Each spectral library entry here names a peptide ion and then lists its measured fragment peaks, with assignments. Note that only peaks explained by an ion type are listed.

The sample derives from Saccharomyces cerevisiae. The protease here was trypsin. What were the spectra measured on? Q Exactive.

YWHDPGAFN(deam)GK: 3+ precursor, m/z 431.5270
-----
101.108 ... 0.03 immonium K
110.071 ... 0.30 immonium H
120.080 ... 0.92 immonium F
129.102 ... 0.58 y1-H2O
130.086 ... 0.28 y1-NH3
136.075 ... 1.00 immonium Y
147.112 ... 0.28 y1
155.080 ... 0.03 int PG
159.091 ... 0.12 immonium W
186.123 ... 0.03 y2-H2O
187.106 ... 0.06 y2-NH3
204.133 ... 0.53 y2
213.086 ... 0.04 int DP
226.118 ... 0.10 int PGA
253.092 ... 0.35 int HD
301.148 ... 0.06 y3-H2O
301.620 ... 0.06 b4²⁺
319.159 ... 0.46 y3
324.144 ... 0.14 int WH
346.172 ... 0.04 y7²⁺
439.170 ... 0.17 int WHD
448.216 ... 0.06 y4-H2O
466.228 ... 0.27 y4
472.218 ... 0.03 y9²⁺
487.210 ... 0.13 b3
488.209 ... 0.14 int PGAFN(deam)
537.265 ... 0.08 y5
594.288 ... 0.14 y6
602.228 ... 0.14 b4
691.335 ... 0.16 y7
756.308 ... 0.09 b6
827.337 ... 0.08 b7
-----
Probability: 99%

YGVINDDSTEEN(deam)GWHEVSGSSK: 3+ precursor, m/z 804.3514
-----
221.091 ... 0.99 b2
234.144 ... 0.16 y2
320.160 ... 1.00 b3
378.198 ... 0.12 y4
465.229 ... 0.46 y5
693.339 ... 0.14 y7
830.390 ... 0.19 y8
932.872 ... 0.10 y17²⁺
989.897 ... 0.37 y18²⁺
1046.432 ... 0.32 y19²⁺
1073.496 ... 0.33 y10
1188.525 ... 0.51 y11
1317.558 ... 0.12 y12
-----
Probability: 99%

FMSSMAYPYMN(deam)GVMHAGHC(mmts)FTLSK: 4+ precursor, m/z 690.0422
-----
215.139 ... 0.16 int TL
216.135 ... 0.07 y2-H2O
219.079 ... 0.09 int MS
233.128 ... 1.00 int YP-CO
234.146 ... 0.39 y2
251.121 ... 0.65 a2
261.122 ... 0.69 int YP
272.125 ... 0.07 int N(deam)GV
279.116 ... 0.20 b2
288.101 ... 0.26 int MSS-H2O
290.117 ... 0.19 int SMA
306.111 ... 0.23 int MSS
347.228 ... 0.10 y3
366.146 ... 0.09 b3
377.149 ... 0.26 int SSMA
392.162 ... 0.22 int PYM
435.174 ... 0.08 b4-H2O
448.274 ... 0.10 y4
566.214 ... 0.09 b5-H2O
573.766 ... 0.09 y10²⁺
637.250 ... 0.23 b6-H2O
647.279 ... 0.08 y17³⁺
655.256 ... 0.20 b6
717.324 ... 0.32 y13²⁺
744.340 ... 0.21 y6
766.327 ... 0.09 y14-NH3²⁺
774.833 ... 0.48 y14²⁺
800.310 ... 0.08 b7-H2O
818.316 ... 0.08 b7
831.348 ... 0.10 y15-H2O²⁺
840.350 ... 0.44 y15²⁺
910.371 ... 0.07 b16²⁺
921.897 ... 0.25 y16²⁺
938.427 ... 0.39 y8
1009.460 ... 0.41 y9
1146.520 ... 0.27 y10
1277.557 ... 0.22 y11
1433.632 ... 0.18 y13
1548.668 ... 0.10 y14
1679.698 ... 0.07 y15
-----
Probability: 99%